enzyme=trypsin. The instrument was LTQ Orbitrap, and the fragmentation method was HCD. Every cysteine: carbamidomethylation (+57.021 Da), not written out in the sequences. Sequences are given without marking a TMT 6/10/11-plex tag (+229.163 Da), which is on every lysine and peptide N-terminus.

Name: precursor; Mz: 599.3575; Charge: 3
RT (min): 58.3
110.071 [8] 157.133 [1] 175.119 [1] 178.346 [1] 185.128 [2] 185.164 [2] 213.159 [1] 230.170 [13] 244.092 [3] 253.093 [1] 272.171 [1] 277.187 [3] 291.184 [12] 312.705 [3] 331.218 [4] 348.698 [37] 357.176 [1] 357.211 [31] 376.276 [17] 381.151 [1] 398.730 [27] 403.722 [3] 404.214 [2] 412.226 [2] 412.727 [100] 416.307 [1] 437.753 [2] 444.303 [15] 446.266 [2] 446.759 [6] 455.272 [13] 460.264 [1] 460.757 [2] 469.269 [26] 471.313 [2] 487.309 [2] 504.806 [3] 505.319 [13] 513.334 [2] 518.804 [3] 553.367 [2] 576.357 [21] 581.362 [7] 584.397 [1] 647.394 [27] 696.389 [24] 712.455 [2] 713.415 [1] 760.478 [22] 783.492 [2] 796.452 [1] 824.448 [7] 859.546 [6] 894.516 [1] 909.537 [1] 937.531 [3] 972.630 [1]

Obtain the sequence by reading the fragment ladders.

The precursor m/z of 599.3575 at charge 3+ translates to a neutral mass of 1795.051 Da.

Start at 19.018 (water plus a proton) and follow the y series from the C-terminus:
y1 376.276: +357.258 = K(+229.16)
y2 505.319: +129.043 = E
y3 576.357: +71.038 = A
y4 647.394: +71.037 = A
y5 760.478: +113.084 = L/I
y6 859.546: +99.068 = V
y7 972.630: +113.084 = L/I
The whole peptide (MH+) lies 823.43 above the last y ion, matching a gap, not read here

b-ion ladder, read starting at the N-terminus, from a single proton (1.007):
b1 331.218: +330.211 = T with the terminal +229.16
b2 444.303: +113.085 = L/I
b3 581.362: +137.059 = H
b4 696.389: +115.027 = D
b5 824.448: +128.059 = Q
b6 937.531: +113.083 = L/I

Match: TLHDQLVLAAEK, calculated mass 1795.061 Da. Note that the steps do not separate L from I.

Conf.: 99%
Marked peaks: b5 2+ = 412.727 | b4 2+ = 348.698 | y4 = 647.394 | b6 2+ = 469.269 | b4 = 696.389 | y5 = 760.478 | y3 = 576.357 | y1 = 376.276 | b2 = 444.303 | intact tag = 230.170 | y2 = 505.319 | b3 2+ = 291.184 | imm H = 110.071 | b5 = 824.448 | b3 = 581.362 | y6 = 859.546 | b1 = 331.218 | b7 2+ = 518.804 | b6 = 937.531 | int. DQ = 244.092 | b5-H2O 2+ = 403.722 | b5-NH3 2+ = 404.214 | a3 = 553.367 | int. LV-CO = 185.164 | y2-H2O = 487.309 | b6-NH3 2+ = 460.757 | int. LA = 185.128 | int. LV = 213.159 | a2 = 416.307 | int. LA-CO = 157.133 | b6-H2O 2+ = 460.264 | a6 = 909.537 | y7 = 972.630 | a5 = 796.452 | int. HD = 253.093 | int. DQL = 357.176 | int. HDQ = 381.151